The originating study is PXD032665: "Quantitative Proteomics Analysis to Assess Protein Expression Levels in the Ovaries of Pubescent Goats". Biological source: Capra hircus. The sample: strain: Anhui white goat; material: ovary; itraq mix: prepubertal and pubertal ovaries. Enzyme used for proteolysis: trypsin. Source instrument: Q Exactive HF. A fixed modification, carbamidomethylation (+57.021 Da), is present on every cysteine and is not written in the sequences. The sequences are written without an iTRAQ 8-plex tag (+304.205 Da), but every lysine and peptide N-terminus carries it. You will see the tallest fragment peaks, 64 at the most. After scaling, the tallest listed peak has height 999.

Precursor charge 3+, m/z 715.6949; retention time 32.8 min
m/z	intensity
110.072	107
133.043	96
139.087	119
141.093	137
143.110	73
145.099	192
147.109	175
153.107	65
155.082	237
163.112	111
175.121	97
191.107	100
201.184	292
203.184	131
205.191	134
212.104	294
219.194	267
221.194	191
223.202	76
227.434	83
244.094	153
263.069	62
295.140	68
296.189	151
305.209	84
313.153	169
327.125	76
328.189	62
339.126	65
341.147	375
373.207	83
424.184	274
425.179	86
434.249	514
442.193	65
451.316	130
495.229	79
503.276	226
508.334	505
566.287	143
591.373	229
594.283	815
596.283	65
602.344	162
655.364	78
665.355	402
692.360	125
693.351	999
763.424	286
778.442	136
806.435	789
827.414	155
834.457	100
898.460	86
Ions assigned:
133.04 → immonium C(cam)
155.08 → internal PG
212.10 → internal PGG
263.07 → internal DM[Oxidation]
296.19 → y3-CH4SO++
305.21 → tag ion
328.19 → y3++
434.25 → b1
442.19 → internal PGGET
451.32 → y1
508.33 → y2
566.29 → a2
591.37 → y3-CH4SO
594.28 → b2
655.36 → y3
665.36 → a3
693.35 → b3
763.42 → y5-CH4SO
778.44 → a4
806.44 → b4
827.41 → y5
834.46 → y6-CH4SO
898.46 → y6
What it could be:
  ECVIPGGETAGDM[Oxidation]GK, probability 99%
Modified residues: oxidation on M13 | Molecular formula: C75[13C]14H149N23[15N]2O31S2 | Precursor error: -3.5 ppm | Explained intensity: 60% | Precursor neutral mass: 2144.063 Da